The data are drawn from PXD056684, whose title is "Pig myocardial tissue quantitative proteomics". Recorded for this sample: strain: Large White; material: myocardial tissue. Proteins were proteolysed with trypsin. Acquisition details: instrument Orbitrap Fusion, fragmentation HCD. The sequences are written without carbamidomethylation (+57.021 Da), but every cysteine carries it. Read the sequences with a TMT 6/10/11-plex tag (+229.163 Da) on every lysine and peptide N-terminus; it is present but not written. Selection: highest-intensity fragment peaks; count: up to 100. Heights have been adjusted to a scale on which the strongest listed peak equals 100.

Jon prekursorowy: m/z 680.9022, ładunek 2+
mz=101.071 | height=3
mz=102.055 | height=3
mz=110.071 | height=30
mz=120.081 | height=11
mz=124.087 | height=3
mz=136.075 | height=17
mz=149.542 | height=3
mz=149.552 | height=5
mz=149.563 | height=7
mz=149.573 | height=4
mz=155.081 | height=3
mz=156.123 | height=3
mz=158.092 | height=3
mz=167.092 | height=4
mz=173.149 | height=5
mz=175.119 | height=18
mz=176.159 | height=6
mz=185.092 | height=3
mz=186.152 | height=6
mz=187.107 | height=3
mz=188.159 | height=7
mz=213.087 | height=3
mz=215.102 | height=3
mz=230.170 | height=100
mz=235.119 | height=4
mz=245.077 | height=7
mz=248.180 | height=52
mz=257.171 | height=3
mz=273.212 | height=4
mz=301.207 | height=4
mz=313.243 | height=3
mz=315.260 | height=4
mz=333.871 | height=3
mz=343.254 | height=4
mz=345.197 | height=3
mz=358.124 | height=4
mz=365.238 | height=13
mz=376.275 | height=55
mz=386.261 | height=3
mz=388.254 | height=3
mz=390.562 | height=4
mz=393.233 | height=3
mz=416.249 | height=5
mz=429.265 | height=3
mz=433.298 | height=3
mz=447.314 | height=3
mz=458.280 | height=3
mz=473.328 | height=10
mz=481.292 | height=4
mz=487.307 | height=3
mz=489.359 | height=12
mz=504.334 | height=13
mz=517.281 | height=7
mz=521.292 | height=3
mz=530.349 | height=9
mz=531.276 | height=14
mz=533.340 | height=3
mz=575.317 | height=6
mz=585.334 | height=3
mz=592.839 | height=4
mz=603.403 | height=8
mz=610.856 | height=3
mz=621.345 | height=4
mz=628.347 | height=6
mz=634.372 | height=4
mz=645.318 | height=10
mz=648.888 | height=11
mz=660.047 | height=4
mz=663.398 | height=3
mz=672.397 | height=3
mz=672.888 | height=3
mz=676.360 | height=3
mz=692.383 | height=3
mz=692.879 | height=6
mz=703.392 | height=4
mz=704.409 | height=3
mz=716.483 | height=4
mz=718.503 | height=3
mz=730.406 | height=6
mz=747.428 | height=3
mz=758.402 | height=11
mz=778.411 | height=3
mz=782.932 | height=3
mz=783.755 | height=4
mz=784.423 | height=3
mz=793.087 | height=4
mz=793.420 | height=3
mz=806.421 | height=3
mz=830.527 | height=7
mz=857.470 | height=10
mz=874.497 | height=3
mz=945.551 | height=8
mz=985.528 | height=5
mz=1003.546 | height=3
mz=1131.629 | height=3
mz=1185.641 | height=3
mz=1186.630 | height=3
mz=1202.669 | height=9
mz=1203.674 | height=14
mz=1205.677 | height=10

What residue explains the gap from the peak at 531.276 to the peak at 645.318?
The interval measures 114.042 and matches asparagine (N), residue mass 114.043.

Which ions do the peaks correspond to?
376.275 (y1), 504.334 (y2), 603.403 (y3), 716.483 (y4), 830.527 (y5), 945.551 (y6), 416.249 (b1), 531.276 (b2), 645.318 (b3), 758.402 (b4), 857.470 (b5), 985.528 (b6), 487.307 (y2-NH3), 388.254 (a1), 730.406 (a4), 101.071 (imm(Q)), 230.170 (tag ion)

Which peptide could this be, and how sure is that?
WDNLVQK (99%)

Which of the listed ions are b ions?
b1, b2, b3, b4, b5 and b6.